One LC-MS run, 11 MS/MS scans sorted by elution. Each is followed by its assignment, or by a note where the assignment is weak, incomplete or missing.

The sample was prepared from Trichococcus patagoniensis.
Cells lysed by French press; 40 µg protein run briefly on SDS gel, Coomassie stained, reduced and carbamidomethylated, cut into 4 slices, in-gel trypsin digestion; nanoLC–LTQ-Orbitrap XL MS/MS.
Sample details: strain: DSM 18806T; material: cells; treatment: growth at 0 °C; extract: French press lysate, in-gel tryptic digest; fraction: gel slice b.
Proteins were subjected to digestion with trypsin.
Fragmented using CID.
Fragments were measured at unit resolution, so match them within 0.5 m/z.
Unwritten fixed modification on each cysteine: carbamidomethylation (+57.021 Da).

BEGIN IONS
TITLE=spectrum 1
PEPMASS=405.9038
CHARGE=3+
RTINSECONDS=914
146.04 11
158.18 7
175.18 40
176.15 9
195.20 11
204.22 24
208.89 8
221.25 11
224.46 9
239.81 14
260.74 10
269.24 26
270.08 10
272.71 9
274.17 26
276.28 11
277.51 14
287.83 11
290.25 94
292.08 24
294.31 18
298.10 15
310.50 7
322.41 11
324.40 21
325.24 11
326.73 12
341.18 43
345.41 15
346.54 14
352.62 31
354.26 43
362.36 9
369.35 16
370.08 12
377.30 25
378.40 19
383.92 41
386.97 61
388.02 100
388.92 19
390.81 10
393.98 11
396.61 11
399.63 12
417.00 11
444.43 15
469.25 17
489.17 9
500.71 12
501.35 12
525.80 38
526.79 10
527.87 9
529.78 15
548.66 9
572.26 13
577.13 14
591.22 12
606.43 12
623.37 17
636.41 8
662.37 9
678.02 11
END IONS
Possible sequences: unknown
Measured neutral mass: 1214.690 Da

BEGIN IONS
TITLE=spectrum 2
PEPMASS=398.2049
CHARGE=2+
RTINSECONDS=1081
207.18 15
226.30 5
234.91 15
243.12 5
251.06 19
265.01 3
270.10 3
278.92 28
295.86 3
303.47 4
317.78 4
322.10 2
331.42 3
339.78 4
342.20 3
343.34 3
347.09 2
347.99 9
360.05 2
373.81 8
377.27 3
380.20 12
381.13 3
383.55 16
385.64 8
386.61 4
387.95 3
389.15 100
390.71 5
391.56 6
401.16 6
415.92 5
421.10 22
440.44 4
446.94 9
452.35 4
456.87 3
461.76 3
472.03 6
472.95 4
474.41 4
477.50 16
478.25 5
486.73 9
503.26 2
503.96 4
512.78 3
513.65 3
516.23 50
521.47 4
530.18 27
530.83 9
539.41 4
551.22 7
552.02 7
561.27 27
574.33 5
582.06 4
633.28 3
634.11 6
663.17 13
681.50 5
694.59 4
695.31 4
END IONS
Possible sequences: no peptide assigned
Measured neutral mass: 794.395 Da

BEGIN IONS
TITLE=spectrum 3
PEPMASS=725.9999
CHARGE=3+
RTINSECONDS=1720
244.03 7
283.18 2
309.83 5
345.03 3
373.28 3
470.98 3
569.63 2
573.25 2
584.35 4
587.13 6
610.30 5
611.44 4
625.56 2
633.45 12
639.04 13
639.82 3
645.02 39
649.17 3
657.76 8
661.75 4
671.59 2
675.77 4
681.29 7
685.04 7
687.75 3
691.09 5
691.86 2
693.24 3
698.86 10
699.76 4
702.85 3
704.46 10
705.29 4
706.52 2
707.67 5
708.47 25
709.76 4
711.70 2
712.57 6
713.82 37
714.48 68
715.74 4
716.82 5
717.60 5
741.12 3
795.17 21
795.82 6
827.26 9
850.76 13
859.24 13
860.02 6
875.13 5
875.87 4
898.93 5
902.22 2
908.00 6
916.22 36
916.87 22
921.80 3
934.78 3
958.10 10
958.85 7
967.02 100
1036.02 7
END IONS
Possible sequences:
#1 DQTNQM(+15.99)QFNILDSHDTPR [confident, 99%]
Chemical formula: C89H138N28O34S | Theoretical neutral mass: 2174.9651 Da | Precursor mass error: +5.9 ppm | Organism: Trichococcus patagoniensis | Measured neutral mass: 2174.978 Da
Peak assignments: b2 = 244.03, b3 = 345.03, y3 = 373.28, y10²⁺ = 584.35, b5 = 587.13, y16-H2O³⁺ = 639.04, y16³⁺ = 645.02, y11²⁺ = 657.76, y13²⁺ = 795.17, y7 = 827.26, y14-NH3²⁺ or y14-H2O²⁺ = 850.76, y14²⁺ = 859.24, y15²⁺ = 916.22, y16-H2O²⁺ = 958.10, y16²⁺ = 967.02

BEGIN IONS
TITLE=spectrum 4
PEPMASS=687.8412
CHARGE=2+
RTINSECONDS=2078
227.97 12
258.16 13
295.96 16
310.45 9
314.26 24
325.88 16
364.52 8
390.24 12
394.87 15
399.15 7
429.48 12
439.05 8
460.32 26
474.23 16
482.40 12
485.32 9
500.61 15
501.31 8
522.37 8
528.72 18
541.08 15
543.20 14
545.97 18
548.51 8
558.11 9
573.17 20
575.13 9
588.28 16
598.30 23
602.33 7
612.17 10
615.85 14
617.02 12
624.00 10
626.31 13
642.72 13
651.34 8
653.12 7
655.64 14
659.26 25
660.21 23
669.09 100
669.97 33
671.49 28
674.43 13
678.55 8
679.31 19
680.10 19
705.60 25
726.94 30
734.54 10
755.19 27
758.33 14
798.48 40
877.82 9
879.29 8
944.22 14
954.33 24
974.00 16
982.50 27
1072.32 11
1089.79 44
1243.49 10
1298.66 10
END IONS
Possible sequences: unassigned
Measured neutral mass: 1373.668 Da

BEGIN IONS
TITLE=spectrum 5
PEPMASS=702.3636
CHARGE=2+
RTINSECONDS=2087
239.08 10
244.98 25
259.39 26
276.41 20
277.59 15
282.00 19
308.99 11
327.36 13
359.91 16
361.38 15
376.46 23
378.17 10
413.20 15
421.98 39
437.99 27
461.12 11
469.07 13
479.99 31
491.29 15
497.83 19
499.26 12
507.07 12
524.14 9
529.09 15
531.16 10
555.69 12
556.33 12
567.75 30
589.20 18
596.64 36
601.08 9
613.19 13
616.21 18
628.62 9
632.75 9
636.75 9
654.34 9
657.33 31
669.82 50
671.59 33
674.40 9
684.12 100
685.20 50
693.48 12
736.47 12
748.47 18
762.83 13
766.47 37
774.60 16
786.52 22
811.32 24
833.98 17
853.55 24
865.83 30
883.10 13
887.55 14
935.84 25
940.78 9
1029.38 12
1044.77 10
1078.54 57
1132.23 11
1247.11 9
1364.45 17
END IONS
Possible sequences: no reliable match
Measured neutral mass: 1402.713 Da

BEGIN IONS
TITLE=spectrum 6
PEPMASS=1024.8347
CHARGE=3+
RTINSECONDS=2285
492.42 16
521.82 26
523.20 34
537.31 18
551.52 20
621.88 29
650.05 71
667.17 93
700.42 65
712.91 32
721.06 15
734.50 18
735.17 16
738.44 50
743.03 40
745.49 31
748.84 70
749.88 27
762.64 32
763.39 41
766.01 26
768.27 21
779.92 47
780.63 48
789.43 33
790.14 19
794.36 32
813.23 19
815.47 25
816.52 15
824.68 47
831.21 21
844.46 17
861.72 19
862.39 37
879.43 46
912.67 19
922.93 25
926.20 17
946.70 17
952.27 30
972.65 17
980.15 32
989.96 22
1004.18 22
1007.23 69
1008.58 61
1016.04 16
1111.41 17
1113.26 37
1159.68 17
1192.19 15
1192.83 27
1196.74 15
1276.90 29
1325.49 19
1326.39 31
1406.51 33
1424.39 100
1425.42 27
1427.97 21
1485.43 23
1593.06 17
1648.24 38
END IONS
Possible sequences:
#1 NDVIKALGDNM(+15.99)GVAAYPTIDFGSGEVQM(+15.99)K [fairly confident, 90%]
Chemical formula: C132H210N34O46S2 | Theoretical neutral mass: 3071.4580 Da | Precursor mass error: +7.9 ppm | Organism: Trichococcus patagoniensis | Measured neutral mass: 3071.482 Da
Peak assignments: y5 = 650.05, y13²⁺ = 712.91, b15²⁺ = 743.03, y14²⁺ or y7 = 794.36, b16²⁺ = 824.68, b9 = 926.20, b19²⁺ = 980.15, b21²⁺ = 1111.41, y10 = 1113.26, y22²⁺ = 1159.68, b25²⁺ = 1276.90, b13-H2O = 1325.49, b26²⁺ or b13-NH3 = 1326.39, y13 = 1424.39, y13 isotope = 1425.42, b15 = 1485.43

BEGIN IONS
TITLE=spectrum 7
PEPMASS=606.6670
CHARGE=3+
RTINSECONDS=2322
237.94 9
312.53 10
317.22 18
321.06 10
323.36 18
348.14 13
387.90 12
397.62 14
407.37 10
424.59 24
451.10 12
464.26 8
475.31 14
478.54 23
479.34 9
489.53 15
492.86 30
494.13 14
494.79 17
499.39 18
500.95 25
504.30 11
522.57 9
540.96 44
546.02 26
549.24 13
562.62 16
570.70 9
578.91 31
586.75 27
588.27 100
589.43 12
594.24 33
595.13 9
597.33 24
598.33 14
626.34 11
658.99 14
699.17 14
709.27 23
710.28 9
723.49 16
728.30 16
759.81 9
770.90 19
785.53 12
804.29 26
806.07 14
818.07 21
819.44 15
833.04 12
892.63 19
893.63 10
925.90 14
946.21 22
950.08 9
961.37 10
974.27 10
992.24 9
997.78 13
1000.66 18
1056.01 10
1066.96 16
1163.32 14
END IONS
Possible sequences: unidentified
Measured neutral mass: 1816.979 Da

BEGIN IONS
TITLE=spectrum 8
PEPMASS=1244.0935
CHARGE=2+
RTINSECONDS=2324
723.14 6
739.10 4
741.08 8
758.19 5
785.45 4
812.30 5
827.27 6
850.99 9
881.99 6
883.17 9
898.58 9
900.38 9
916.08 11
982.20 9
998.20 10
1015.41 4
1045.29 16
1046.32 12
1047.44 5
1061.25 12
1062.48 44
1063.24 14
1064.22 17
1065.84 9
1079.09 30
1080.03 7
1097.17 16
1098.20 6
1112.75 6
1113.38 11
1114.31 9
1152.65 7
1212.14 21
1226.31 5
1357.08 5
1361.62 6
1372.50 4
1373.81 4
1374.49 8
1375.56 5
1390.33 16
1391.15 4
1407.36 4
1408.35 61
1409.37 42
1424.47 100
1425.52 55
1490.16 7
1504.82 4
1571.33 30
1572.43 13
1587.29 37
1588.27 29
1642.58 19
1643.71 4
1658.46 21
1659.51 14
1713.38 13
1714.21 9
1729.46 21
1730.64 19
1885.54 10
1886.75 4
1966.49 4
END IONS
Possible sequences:
#1 ALGDNMGVAAYPTIDFGSGEVQM(+15.99)K [fairly confident, 90%]
Chemical formula: C107H167N27O37S2 | Theoretical neutral mass: 2486.1458 Da | Precursor mass error: +10.7 ppm | Organism: Trichococcus patagoniensis | Measured neutral mass: 2486.172 Da
Peak assignments: b8-NH3 = 741.08, b8 = 758.19, y8 = 850.99, b10-H2O = 881.99, b10-NH3 = 883.17, b10 = 900.38, y9 = 998.20, b11-H2O = 1045.29, y20²⁺ = 1065.84, y10 = 1113.38, y10 isotope = 1114.31, y11 = 1226.31, b14 = 1374.49, b14 isotope = 1375.56, y13-NH3 = 1407.36, y13 = 1424.47, y13 isotope = 1425.52, y14 = 1587.29, y14 isotope = 1588.27, y15 = 1658.46, y15 isotope = 1659.51, y16 = 1729.46, y16 isotope = 1730.64, y18 = 1885.54, b20 = 1966.49

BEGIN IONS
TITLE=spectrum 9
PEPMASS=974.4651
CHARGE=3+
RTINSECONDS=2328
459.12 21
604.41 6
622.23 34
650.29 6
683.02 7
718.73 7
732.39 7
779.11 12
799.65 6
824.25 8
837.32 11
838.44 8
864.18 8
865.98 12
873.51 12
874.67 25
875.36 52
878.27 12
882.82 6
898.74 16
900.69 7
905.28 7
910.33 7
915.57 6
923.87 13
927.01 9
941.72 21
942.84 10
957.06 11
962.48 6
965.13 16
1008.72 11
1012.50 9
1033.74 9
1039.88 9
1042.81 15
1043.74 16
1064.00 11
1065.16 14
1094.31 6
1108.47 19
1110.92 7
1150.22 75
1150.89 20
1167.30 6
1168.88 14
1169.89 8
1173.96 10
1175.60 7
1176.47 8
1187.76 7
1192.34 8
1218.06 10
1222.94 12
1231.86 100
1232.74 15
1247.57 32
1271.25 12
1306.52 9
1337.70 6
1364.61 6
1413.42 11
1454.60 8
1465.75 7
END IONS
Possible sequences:
#1 AAADVFMMPHDQVGQM(+15.99)AEAGLLYPNTK [fairly confident, 90%]
Chemical formula: C127H197N33O40S3 | Theoretical neutral mass: 2920.3558 Da | Precursor mass error: +6.1 ppm | Organism: Trichococcus patagoniensis | Measured neutral mass: 2920.373 Da
Peak assignments: y4 = 459.12, y5 = 622.23, b15²⁺ = 799.65, b8 = 837.32, b8 isotope = 838.44, b16²⁺ = 873.51, y8 = 905.28, b19²⁺ = 1008.72, y19²⁺ = 1042.81, y20²⁺ = 1108.47, b22²⁺ = 1150.22, y21²⁺ = 1173.96, y11 = 1176.47, b23-H2O²⁺ = 1222.94, b23²⁺ = 1231.86, y22²⁺ = 1247.57, y12-NH3 = 1306.52, b25²⁺ = 1337.70, b13 = 1413.42

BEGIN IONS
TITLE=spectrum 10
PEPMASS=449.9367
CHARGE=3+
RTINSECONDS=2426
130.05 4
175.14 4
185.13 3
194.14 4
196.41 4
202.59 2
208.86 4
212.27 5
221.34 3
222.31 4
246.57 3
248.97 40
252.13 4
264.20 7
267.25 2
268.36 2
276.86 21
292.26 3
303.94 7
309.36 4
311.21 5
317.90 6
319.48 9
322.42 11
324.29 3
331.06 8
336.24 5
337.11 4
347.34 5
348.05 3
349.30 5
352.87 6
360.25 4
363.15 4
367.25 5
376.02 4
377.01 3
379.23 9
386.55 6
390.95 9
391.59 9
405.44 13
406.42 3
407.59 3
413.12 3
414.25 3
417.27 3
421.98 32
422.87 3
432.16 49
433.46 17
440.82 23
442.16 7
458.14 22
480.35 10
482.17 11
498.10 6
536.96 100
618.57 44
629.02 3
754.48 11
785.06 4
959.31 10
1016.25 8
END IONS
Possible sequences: none found
Measured neutral mass: 1346.788 Da

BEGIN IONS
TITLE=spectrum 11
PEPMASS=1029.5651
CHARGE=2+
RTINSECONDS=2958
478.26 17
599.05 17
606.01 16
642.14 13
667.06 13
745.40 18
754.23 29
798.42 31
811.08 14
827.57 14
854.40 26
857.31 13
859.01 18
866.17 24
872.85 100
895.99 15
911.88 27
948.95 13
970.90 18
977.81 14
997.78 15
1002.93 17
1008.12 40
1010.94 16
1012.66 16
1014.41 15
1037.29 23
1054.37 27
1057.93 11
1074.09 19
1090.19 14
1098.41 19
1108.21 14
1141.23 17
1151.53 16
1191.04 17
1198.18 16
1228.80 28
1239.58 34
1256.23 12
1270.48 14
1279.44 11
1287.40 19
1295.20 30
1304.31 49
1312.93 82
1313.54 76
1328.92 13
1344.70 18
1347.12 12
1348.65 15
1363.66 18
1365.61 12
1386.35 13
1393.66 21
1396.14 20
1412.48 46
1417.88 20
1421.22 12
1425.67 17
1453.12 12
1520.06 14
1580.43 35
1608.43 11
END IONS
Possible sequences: unidentified
Measured neutral mass: 2057.116 Da